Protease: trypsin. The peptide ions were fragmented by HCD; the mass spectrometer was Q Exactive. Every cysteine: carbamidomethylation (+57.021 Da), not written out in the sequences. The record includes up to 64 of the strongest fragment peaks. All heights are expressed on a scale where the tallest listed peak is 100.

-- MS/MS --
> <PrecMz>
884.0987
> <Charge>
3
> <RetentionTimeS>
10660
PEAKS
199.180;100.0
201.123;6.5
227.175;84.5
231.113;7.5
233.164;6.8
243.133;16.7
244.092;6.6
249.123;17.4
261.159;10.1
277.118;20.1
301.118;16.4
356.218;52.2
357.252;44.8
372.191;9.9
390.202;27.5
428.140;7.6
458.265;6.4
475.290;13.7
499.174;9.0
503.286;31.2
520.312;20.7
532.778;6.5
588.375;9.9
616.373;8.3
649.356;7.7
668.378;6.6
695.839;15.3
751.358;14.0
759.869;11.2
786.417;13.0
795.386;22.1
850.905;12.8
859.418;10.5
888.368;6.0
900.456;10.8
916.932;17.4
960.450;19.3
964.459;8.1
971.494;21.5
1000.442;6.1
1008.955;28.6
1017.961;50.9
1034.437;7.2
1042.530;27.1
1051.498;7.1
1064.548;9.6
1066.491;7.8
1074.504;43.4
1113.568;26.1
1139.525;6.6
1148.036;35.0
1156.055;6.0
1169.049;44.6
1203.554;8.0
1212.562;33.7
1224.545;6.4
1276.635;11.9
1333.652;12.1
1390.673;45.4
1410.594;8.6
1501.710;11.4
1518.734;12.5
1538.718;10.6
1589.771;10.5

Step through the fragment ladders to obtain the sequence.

Precursor record: m/z 884.0987 | charge 3+ | neutral mass 2649.274 Da.

Start at 19.018 (water plus a proton) and follow the y series from the C-terminus:
y 357.252: +338.234 = an unassigned stretch
y 520.312: +163.060 = Y
y 649.356: +129.044 = E
y 786.417: +137.061 = H
y 900.456: +114.039 = N
y 971.494: +71.038 = A
y 1042.530: +71.036 = A
y 1113.568: +71.038 = A
y 1276.635: +163.067 = Y
y 1333.652: +57.017 = G
y 1390.673: +57.021 = G
y 1518.734: +128.061 = Q
y 1589.771: +71.037 = A
Spacing between the final y ion and MH+: 1060.51 = an unassigned stretch

b ladder, read from the N-terminal end, beginning with a proton (1.007):
b2 227.175: +226.168 = tentatively L/I + L/I
b3 356.218: +129.043 = E
b4 503.286: +147.068 = F
b5 616.373: +113.087 = L/I

b 616.373 plus y 1589.771 differs from the neutral mass plus two protons by 445.14 = an unassigned stretch

That gives <gap 226.168>EFL<gap 445.14>AQGGYAAANHEY<gap 338.234>; these steps do not settle the rest. Each L may be isoleucine.

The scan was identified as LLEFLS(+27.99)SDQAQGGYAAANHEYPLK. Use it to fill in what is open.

226.168 Da is LL, whose residues add up to 226.168.
445.14 Da is S(+27.99)SDQ, whose residues add up to 445.144.
338.234 Da is PLK, whose residues add up to 338.232.
The peptide's calculated mass is 2649.271 Da.

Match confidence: very likely
Labelled peaks:
m/z 199.180: a(2)+
m/z 227.175: b(2)+
m/z 233.164: int. FL-CO
m/z 243.133: int. LE
m/z 244.092: int. DQ
m/z 249.123: int. EF-CO
m/z 261.159: int. FL
m/z 277.118: int. EF
m/z 356.218: b(3)+
m/z 357.252: y(3)+
m/z 372.191: int. LEF-H2O
m/z 390.202: int. LEF
m/z 475.290: a(4)+
m/z 503.286: b(4)+
m/z 520.312: y(4)+
m/z 588.375: a(5)+
m/z 616.373: b(5)+
m/z 649.356: y(5)+
m/z 695.839: y(13)++
m/z 751.358: y(14)-NH3++
m/z 759.869: y(14)++
m/z 786.417: y(6)+
m/z 795.386: y(15)++
m/z 850.905: y(16)-NH3++
m/z 859.418: y(16)++
m/z 900.456: y(7)+
m/z 916.932: y(17)++
m/z 960.450: y(18)++
m/z 971.494: y(8)+
m/z 1008.955: y(19)-H2O++
m/z 1017.961: y(19)++
m/z 1042.530: y(9)+
m/z 1074.504: y(20)++
m/z 1113.568: y(10)+
m/z 1139.525: y(21)-NH3++
m/z 1148.036: y(21)++
m/z 1203.554: y(22)-H2O++
m/z 1212.562: y(22)++
m/z 1276.635: y(11)+
m/z 1333.652: y(12)+
m/z 1390.673: y(13)+
m/z 1501.710: y(14)-NH3+
m/z 1518.734: y(14)+
m/z 1589.771: y(15)+